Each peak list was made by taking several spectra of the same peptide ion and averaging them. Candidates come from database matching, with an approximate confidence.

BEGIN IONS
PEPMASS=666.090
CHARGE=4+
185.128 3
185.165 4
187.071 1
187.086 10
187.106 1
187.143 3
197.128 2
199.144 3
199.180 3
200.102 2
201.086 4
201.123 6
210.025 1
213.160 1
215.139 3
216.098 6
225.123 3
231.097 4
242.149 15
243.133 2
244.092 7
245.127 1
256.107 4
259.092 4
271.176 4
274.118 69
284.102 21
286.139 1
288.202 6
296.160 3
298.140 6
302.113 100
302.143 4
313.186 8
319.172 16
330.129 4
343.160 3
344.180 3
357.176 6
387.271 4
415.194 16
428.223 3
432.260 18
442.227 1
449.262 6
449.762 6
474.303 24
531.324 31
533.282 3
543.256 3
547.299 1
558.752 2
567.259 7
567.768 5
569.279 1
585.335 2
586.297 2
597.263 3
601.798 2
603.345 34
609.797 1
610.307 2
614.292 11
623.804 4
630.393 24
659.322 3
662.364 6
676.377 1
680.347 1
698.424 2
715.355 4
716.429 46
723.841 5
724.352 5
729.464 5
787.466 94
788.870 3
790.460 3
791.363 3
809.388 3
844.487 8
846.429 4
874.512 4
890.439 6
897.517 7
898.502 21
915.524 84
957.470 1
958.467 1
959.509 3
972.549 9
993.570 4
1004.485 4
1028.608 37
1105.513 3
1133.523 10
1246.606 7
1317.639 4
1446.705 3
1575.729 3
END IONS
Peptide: FGSVRDEVN[Deamidated]ELAEELGADVVVIGSR
Posterior probability: 0.99
Molecular formula: C114H185N31O42
Matched intensity: 39%
Bonds covered: 14 of 24
Protein: Universal stress protein UP12 (uspG, P39177)
Position in protein: 90-114
Order not shown by the fragments: F1-R5, D6-E7, N9-E10, L11-E13, G23-R25
Marked peaks: 319.172: y(3), 432.260: y(4), 531.324: y(5), 630.393: y(6), 729.464: y(7), 844.487: y(8), 915.524: y(9), 972.549: y(10), 547.299: b(5), 791.363: b(7), 890.439: b(8), 567.768: b(10)^2+, 724.352: b(13)^2+, 788.870: b(14)^2+, 245.127: y(2)-NH3, 302.143: y(3)-NH3, 897.517: y(9)-H2O, 898.502: y(9)-NH3, 449.262: y(9)-H2O^2+, 449.762: y(9)-NH3^2+, 187.086: b(2)-H2O, 274.118: b(3)-H2O, 558.752: b(10)-H2O^2+, 242.149: internal-LGA, 244.092: internal-GAD, 286.139: internal-ADV, 330.129: internal-AEE, 343.160: internal-GADV, 357.176: internal-LGAD

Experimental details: The sample under study is from Escherichia coli. Acquired with HCD fragmentation.